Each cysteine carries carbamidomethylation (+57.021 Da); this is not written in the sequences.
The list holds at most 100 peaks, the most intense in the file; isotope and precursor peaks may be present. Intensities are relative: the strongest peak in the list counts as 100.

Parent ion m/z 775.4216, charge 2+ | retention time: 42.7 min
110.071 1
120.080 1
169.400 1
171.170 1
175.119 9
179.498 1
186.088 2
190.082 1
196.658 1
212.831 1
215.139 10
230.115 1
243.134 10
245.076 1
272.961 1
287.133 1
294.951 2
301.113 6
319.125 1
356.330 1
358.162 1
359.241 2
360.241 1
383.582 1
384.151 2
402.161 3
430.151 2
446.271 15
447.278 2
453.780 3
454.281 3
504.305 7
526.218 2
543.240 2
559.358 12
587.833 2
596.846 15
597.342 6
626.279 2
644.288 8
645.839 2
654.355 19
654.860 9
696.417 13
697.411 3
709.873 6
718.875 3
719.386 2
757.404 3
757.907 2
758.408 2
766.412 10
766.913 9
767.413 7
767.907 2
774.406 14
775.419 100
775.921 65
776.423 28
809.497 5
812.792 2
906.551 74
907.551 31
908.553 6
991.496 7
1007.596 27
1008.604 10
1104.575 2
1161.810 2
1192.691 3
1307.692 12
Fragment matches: 175.119 [y1 +R], 359.241 [y3 +AL], 446.271 [y4 +S], 559.358 [y5 +L], 696.417 [y6 +H], 809.497 [y7 +L], 906.551 [y8 +P], 453.780 [y8++], 1007.596 [y9 +T], 504.305 [y9++], 1192.691 [y11 +GQ], 596.846 [y11++], 1307.692 [y12 +D], 654.355 [y12++], 718.875 [y13++ +E], 243.134 [b2 +LE], 358.162 [b3 +D], 543.240 [b5 +GQ], 644.288 [b6 +T], 991.496 [b9 +PLH], 1104.575 [b10 +L], 587.833 [y11-H2O++], 645.839 [y12-NH3++], 709.873 [y13-H2O++], 526.218 [b5-NH3], 626.279 [b6-H2O], 215.139 [a2], 766.412 [precursor-H2O++], 775.419 [precursor++], 186.088 [int GQ], 230.115 [int QT], 245.076 [int ED], 287.133 [int GQT], 301.113 [int DGQ], 402.161 [int DGQT], 110.071 [immonium H], 447.278 [y4 13C], 454.281 [y8++ 13C], 597.342 [y11++ 13C], 654.860 [y12++ 13C], 766.913 [precursor-H2O++ 13C], 767.413 [precursor-H2O++ 13C2], 775.921 [precursor++ 13C], 776.423 [precursor++ 13C2], 907.551 [y8 13C], 908.553 [y8 13C2], 1008.604 [y9 13C]
Match: LEDGQTPLHLSALR
Probability: 99%
Formula: C67H112N20O22
Precursor mass error: +1.7 ppm
Matched intensity: 92%
Cleavages seen: 11 of 13
Source protein: Ankyrin repeat and SOCS box protein 7 (ASB7, Q9H672)
Position in protein: 211-224
Organism: Homo sapiens
Neutral mass: 1548.829 Da
Order taken from the database: G4-Q5, A12-L13

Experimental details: The origin of the sample is Homo sapiens. Proteolysis was carried out with trypsin. Fragmentation by HCD.